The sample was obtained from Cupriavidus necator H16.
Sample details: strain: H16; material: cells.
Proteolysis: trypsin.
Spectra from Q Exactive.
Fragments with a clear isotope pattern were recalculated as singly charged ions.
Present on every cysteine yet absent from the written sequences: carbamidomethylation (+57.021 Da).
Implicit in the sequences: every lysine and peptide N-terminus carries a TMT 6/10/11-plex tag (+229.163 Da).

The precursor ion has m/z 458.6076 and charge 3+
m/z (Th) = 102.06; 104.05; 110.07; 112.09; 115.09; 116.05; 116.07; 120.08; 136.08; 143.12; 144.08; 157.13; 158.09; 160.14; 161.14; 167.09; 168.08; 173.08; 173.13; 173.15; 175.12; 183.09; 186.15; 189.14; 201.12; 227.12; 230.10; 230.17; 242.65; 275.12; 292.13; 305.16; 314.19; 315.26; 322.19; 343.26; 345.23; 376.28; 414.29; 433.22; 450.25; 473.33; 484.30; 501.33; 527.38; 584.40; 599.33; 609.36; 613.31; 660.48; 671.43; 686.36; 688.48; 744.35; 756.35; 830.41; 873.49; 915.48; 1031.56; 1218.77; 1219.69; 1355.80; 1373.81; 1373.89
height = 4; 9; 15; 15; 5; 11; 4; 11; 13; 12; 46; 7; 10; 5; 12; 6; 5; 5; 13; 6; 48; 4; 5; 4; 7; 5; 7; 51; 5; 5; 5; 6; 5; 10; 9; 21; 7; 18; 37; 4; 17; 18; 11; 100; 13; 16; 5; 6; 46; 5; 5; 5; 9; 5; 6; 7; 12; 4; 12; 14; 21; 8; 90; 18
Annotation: 175.12 [y1 +R], 501.33 [y4 +GLR], 1031.56 [y10], 343.26 [b1 +I], 414.29 [b2 +A], 527.38 [b3 +L], 584.40 [b4 +G], 671.43 [b5 +S], 873.49 [b7 +SD], 158.09 [y1-17], 314.19 [y2-17], 484.30 [y4-17], 242.65 [y4-17^2], 599.33 [y5-17], 686.36 [y6-17], 830.41 [y8-17], 315.26 [a1], 1373.81 [precursor], 112.09 [immonium R-17], 230.17 [intact tag]
Candidate: IALGSSDGLRR - high
Mods: only the fixed ones
Bond coverage: 7 of 10
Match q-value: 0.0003